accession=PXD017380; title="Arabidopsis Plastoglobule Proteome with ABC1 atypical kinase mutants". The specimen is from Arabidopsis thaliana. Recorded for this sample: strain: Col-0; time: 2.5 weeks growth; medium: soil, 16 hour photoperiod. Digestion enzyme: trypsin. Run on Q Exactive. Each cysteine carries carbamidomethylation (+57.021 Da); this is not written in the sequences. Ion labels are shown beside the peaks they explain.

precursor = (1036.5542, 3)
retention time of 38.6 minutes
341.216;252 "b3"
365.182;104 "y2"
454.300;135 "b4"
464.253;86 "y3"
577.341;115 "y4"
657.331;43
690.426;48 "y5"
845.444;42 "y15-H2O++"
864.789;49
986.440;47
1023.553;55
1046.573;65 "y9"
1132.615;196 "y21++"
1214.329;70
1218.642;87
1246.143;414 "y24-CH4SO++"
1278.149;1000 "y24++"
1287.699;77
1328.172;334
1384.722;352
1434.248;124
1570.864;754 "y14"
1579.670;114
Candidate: QIVLVGSM(+15.99)GGTNINHPLNSIGNANILVW(+31.99)K
Reliability: 40%
Close rivals: another sequence or form [60%]
Neutral mass: 3106.641 Da